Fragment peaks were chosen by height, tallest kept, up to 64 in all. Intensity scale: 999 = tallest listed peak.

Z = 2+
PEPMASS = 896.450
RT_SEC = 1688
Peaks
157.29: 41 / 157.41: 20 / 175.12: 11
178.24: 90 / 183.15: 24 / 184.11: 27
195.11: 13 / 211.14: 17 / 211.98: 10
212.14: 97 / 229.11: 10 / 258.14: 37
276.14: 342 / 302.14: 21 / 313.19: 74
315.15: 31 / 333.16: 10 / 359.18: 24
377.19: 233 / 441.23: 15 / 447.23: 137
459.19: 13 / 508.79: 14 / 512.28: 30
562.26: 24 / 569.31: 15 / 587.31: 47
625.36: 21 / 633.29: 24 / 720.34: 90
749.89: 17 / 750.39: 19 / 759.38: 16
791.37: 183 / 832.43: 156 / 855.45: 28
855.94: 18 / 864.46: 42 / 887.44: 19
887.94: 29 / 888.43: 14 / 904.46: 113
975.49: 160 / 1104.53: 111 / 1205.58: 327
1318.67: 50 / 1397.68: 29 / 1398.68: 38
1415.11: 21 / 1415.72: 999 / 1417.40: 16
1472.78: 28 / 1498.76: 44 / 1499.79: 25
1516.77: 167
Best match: M(+15.99)KTPITEAIASADSQGR
Conf.: near certain
Other possibilities: n/a
Modifications: oxidation on M1 | Monoisotopic mass: 1790.8833 Da | Explained intensity: 79% | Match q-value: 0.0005 | Protein: C-phycocyanin alpha chain (cpcA, Q1XDA9) | Residues: 1-17 | Order not fixed by the main ion series: M1-K2, S14-R17
Ions assigned:
* 183.15 = internal PI-28
* 211.14 = internal PI
* 212.14 = b2-64
* 276.14 = b2
* 302.14 = internal TEA
* 313.19 = b3-64
* 359.18 = b3-18
* 377.19 = b3
* 447.23 = y4
* 562.26 = y5
* 633.29 = y6
* 720.34 = y7
* 749.89 = y15-18(2+)
* 750.39 = y15-18(2+) isotope
* 791.37 = y8
* 887.94 = precursor-17(2+)
* 904.46 = y9
* 975.49 = y10
* 1104.53 = y11
* 1205.58 = y12
* 1318.67 = y13
* 1415.72 = y14
* 1498.76 = y15-18
* 1516.77 = y15

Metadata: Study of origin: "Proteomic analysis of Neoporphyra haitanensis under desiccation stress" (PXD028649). Origin (species): Pyropia haitanensis. The study asks how the intertidal red alga Neoporphyra haitanensis responds at the protein level to desiccation and rehydration cycling. Thalli were air-dried to set relative water contents and then rehydrated. These runs compare fully hydrated thalli with thalli dried to 5% relative water content, using label-free proteomics. Sample conditions: material: thalli; treatment: desiccation to 5% relative water content. Protein digestion was performed with trypsin. Instrument and fragmentation method: Orbitrap Fusion Lumos, HCD.